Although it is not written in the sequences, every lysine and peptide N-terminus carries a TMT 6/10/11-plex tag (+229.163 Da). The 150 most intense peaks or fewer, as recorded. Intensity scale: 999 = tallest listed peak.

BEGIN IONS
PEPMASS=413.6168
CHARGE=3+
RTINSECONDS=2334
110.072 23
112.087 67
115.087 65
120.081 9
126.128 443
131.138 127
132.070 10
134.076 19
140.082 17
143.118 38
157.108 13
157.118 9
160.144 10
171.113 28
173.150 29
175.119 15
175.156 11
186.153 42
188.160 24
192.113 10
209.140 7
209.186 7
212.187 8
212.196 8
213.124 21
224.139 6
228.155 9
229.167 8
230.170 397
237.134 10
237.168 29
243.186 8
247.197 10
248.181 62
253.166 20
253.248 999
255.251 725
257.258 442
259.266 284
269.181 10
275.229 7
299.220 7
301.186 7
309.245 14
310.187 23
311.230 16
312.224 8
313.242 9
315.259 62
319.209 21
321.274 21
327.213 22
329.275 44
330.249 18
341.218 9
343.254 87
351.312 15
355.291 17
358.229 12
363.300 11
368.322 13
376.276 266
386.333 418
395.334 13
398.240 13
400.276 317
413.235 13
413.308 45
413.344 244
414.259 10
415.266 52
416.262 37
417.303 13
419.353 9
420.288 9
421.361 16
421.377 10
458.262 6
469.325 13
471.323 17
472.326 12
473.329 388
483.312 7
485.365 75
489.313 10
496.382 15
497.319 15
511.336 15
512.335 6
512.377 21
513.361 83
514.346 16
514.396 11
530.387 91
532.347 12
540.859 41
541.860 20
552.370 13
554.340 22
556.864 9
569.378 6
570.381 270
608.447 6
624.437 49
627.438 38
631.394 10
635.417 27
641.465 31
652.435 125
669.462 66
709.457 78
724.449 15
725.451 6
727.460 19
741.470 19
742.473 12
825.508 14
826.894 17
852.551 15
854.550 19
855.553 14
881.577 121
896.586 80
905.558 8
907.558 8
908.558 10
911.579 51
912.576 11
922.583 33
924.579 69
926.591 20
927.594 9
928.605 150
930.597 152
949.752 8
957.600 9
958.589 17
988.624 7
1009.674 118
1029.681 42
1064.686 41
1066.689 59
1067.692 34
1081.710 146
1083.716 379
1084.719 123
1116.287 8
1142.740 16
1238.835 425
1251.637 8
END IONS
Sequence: LGIRPPK
Match confidence: confident, 99%
Other possibilities: n/a
Molecular formula: C52[13C]8H105N13[15N]2O12
Precursor error: +0.8 ppm
From protein: TATA-binding protein (KIW84_015806, A0A9D5H0W8)
Protein positions: 199-205
Neutral mass: 1237.829 Da
Residues the ladder does not order: none
Fragment annotation: 126.128: reporter; 1238.835: prec; 230.170: cleaved tag; 473.329: y2; 400.276: b2; 570.381: y3; 376.276: y1; 131.138: reporter; 652.435: b4-NH3; 343.254: b1; 513.361: b3; 896.586: y6; 709.457: y4-NH3; 485.365: a3; 112.087: Imm-R-NH3; 669.462: b4; 315.259: a1; 641.465: a4; 237.168: y2++; 327.213: int GIR; 552.370: y3-H2O; 420.288: y5++

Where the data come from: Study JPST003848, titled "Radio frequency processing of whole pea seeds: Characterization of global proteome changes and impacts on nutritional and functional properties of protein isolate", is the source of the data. Organism of origin: Lathyrus oleraceus subsp. oleraceus. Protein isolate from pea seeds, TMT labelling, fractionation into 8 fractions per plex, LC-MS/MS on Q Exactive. Sample details: material: seed protein isolate. Digestion enzyme: trypsin. Tandem mass spectra were obtained on Q Exactive.